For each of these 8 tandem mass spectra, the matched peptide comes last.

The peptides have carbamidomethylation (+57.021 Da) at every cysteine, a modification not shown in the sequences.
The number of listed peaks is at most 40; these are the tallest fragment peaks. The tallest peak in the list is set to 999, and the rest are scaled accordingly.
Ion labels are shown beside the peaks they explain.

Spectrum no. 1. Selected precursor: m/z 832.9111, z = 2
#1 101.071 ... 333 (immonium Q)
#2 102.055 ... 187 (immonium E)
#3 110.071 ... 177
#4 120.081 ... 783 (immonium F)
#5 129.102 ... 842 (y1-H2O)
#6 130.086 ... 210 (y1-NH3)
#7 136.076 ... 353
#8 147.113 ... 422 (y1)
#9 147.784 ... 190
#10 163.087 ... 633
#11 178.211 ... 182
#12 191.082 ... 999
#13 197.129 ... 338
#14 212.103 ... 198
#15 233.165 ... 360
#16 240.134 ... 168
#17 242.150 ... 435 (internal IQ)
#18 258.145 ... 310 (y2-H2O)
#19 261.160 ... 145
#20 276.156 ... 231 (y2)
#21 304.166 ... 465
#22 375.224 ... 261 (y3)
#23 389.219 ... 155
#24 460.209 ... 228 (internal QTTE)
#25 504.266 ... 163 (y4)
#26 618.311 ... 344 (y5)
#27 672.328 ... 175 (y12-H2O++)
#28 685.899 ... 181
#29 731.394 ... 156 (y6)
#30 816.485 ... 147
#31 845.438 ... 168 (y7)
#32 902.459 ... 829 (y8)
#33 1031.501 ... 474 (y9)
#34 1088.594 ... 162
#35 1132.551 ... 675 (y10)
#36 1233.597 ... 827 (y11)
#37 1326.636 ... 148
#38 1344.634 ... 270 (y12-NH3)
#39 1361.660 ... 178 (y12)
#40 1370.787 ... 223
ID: [Acetyl]-FIQTTEGNLNEVEK with an M+1 precursor (high)
Cleavages seen: 12 of 13

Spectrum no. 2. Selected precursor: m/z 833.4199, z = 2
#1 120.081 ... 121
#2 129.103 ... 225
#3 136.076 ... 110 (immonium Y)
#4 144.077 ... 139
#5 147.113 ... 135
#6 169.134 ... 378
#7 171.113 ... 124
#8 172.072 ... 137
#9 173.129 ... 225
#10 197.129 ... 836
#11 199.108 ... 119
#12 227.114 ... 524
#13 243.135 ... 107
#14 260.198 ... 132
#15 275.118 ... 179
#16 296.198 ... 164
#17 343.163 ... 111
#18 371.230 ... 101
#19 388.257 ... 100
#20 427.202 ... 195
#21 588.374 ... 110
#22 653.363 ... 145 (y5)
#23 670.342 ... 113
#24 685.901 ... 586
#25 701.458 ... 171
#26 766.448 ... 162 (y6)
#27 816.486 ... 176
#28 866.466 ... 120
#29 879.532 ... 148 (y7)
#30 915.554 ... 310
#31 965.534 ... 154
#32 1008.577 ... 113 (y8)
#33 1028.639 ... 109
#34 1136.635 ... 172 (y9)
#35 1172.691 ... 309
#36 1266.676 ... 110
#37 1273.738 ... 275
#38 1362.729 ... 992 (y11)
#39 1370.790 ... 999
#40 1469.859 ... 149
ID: [Acetyl]-NM[Oxidation]PEQELLTTYLR (fairly high)
Cleavages seen: 6 of 12

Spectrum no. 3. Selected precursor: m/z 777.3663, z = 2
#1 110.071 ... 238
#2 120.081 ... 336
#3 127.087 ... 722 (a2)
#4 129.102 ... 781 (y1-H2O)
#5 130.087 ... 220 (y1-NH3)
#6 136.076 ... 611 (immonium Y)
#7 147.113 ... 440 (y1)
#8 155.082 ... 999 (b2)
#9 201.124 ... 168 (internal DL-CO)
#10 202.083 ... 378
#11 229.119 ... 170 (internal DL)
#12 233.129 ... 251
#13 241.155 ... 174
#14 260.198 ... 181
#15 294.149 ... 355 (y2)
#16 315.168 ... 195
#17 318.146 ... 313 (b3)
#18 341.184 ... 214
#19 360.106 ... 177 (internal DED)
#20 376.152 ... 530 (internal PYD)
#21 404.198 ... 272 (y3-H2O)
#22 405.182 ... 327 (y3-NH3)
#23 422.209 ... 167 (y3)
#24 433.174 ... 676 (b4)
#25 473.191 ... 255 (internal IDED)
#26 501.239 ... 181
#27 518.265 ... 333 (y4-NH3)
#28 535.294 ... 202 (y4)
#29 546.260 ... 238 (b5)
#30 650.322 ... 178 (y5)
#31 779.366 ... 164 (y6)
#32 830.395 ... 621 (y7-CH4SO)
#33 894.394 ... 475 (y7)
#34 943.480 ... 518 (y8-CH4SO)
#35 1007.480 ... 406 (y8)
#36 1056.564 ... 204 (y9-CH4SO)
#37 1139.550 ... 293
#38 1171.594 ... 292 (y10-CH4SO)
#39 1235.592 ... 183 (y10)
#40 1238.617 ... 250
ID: GPYDLIDEDIQM[Oxidation]K with an M+1 precursor (high)
Cleavages seen: 11 of 12

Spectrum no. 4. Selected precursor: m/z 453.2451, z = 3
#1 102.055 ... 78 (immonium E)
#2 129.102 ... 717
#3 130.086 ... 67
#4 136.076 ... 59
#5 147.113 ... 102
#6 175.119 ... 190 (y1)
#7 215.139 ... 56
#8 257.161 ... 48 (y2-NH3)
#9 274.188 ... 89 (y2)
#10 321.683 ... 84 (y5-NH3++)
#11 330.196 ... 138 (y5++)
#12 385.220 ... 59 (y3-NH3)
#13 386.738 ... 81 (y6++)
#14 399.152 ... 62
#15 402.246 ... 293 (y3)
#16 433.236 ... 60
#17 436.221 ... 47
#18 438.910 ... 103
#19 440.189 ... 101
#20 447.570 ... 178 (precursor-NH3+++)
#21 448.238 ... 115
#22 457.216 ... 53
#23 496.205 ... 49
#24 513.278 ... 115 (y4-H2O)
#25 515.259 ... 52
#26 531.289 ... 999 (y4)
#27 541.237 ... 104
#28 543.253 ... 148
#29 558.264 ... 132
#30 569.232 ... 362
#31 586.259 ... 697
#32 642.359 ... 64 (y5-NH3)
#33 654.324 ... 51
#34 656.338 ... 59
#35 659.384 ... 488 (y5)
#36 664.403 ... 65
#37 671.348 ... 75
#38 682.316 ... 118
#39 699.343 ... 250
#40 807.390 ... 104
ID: [Acetyl]-Q[Deamidated]REEIKEQVR (fairly high); else [Acetyl]-QREEIKEQVR with an M+1 precursor (very low)
The 1 Da shift has two readings: isotope or deamidation.
Cleavages seen: 6 of 9

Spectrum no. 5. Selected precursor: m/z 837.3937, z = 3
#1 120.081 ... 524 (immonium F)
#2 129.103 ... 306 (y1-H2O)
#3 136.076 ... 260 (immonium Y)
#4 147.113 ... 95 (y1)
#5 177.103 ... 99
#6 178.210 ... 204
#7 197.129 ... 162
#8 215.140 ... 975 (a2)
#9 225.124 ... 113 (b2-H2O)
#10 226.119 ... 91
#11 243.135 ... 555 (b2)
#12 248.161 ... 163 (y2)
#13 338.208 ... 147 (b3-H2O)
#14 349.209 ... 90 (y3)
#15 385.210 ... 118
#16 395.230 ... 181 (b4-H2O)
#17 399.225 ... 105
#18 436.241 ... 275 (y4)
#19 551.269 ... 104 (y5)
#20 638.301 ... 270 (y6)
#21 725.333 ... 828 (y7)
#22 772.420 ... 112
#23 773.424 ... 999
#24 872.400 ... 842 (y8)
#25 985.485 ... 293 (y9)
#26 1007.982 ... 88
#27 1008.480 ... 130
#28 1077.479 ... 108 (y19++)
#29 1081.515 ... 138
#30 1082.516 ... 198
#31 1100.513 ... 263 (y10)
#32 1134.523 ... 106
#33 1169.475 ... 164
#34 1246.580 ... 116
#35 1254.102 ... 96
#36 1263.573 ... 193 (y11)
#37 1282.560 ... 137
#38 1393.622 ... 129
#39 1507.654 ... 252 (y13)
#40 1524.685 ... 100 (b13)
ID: ELLGFEANKDEYDLFSSDSTTK with an M+1 precursor (fairly high)
Cleavages seen: 14 of 21

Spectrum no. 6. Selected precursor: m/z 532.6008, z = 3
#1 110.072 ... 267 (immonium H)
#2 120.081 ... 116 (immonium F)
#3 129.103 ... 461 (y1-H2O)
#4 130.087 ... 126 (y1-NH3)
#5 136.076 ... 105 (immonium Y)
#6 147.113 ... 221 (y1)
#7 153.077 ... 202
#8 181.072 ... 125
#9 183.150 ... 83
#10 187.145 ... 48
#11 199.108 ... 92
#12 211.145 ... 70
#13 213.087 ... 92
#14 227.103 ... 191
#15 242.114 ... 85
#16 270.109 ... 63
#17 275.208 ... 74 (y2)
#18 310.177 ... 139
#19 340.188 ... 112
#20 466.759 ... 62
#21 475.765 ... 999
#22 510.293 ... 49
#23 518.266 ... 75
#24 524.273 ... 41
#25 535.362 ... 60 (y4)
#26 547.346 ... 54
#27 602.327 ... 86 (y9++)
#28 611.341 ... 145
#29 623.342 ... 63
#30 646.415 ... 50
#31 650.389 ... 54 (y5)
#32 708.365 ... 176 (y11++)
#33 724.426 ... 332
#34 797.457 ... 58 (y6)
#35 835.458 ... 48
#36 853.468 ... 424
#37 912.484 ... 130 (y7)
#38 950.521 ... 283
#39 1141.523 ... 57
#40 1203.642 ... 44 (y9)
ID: [Acetyl]-HPDYKDFDFLKK with an M+1 precursor (high)
Cleavages seen: 8 of 11

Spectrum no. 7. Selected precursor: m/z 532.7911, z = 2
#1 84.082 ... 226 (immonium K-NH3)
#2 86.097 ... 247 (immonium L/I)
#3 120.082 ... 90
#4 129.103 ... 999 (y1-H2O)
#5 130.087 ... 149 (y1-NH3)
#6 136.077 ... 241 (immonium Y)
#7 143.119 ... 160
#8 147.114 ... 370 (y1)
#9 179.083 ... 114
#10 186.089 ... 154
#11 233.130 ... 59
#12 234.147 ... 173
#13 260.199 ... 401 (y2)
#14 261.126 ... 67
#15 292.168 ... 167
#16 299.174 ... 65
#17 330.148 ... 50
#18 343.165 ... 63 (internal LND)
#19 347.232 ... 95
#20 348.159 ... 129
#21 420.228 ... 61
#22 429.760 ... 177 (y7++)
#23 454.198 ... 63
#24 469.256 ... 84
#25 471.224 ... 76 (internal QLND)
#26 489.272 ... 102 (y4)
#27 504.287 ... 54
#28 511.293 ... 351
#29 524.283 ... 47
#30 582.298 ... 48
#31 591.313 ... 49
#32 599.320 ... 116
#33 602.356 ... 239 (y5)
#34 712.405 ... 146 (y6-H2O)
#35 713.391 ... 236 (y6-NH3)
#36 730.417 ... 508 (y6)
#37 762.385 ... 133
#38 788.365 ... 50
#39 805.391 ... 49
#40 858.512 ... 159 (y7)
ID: [Acetyl]-YKQLNDIK with an M+1 precursor (fairly high)
Cleavages seen: 6 of 7

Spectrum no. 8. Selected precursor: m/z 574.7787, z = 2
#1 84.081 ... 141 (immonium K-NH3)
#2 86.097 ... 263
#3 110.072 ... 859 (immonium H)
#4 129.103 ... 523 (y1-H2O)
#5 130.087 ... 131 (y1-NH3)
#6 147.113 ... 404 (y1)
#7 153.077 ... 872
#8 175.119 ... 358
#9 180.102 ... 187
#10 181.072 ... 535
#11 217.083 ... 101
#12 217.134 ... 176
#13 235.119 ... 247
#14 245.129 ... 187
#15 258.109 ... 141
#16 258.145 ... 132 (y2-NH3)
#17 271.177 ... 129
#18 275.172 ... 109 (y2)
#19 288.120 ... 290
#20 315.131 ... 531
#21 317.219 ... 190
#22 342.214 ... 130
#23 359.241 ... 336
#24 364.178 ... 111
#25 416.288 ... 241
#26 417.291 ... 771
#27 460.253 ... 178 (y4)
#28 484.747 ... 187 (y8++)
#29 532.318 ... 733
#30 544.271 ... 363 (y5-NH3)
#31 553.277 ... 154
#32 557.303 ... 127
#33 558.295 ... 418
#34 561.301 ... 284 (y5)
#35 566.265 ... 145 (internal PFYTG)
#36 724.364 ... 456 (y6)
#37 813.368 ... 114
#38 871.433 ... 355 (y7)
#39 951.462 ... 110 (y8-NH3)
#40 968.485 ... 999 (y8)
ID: [Acetyl]-HPFYTGQQK with an M+1 precursor (fairly high)
Cleavages seen: 7 of 8

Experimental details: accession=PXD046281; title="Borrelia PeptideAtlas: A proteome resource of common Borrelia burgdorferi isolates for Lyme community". Source organism: Borreliella burgdorferi.